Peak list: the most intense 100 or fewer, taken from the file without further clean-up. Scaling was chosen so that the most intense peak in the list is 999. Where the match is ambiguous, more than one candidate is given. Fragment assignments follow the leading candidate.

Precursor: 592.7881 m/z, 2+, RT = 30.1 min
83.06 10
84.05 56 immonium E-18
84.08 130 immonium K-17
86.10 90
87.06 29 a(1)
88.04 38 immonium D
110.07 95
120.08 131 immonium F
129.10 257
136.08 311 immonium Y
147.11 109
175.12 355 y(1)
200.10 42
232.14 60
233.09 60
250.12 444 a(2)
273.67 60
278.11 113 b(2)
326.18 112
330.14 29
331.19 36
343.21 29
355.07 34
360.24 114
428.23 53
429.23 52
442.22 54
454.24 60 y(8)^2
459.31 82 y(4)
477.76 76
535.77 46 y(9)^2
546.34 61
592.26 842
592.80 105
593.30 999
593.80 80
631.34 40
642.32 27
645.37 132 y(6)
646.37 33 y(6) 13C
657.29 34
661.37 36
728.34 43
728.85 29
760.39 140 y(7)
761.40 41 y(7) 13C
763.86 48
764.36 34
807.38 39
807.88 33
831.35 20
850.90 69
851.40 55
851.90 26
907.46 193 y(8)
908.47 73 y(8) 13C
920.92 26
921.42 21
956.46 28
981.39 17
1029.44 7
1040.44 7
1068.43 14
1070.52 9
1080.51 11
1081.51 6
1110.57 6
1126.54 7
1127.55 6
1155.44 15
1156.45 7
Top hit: NYFDGEGKVR [99%]
Elemental formula: C52H77N15O17 | Calculated mass: 1183.5622 Da | Precursor error: -0.5 ppm | Explained intensity: 37% | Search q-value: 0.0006 | Protein match: Kinesin-like protein KIF23 (Kif23, E9Q5G3) | Organism: Mus musculus | Precursor neutral mass: 1183.562 Da

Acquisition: The sample material stems from Mus musculus. Sample details: material: nuclear extract; extract: GFP-trap immunoprecipitate. Protease: trypsin. Fragmentation was carried out by HCD, with Q Exactive HF-X as the instrument.